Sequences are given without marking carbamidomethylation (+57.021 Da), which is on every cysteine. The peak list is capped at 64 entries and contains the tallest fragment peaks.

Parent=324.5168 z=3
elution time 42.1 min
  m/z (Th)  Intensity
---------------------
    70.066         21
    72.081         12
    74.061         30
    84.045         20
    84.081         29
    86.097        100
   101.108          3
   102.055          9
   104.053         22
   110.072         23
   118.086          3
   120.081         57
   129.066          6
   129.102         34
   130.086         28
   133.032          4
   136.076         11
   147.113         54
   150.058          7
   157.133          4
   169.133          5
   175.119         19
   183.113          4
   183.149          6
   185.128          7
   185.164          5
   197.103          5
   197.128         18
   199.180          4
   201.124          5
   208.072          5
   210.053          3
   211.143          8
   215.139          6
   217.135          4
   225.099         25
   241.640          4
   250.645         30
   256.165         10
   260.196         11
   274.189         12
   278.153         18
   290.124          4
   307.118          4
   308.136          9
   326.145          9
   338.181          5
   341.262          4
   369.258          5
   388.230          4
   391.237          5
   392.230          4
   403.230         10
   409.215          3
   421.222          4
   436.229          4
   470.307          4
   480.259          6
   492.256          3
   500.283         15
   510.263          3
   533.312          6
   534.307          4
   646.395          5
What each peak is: 147.11 = y1, 74.06 = y1^2+, 278.15 = y2, 391.24 = y3, 533.31 = y5, 646.40 = y6, 392.23 = y7^2+, 326.15 = b3, 510.26 = b5, 129.10 = y1-H2O, 130.09 = y1-NH3, 308.14 = b3-H2O, 421.22 = b4-H2O, 492.26 = b5-H2O, 256.17 = int IAA, 338.18 = int SHI, 84.08 = immonium K-NH3, 86.10 = immonium L/I, 101.11 = immonium K, 104.05 = immonium M, 110.07 = immonium H
Putative IDs: {"TSHIAALMK": 0.99}
PTMs: none | Monoisotopic mass: 970.5270 Da | Error: +1.6 ppm | Intensity explained: 50% | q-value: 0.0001 | Organism: Caenorhabditis elegans

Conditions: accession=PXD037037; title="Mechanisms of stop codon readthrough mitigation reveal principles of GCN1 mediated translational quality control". The study covers Caenorhabditis elegans and Homo sapiens. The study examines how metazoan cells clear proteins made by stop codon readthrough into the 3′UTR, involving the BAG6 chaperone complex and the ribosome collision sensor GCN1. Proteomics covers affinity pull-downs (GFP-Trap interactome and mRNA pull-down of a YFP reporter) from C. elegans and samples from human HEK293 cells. Digestion protease: trypsin. These are HCD spectra acquired on Q Exactive HF.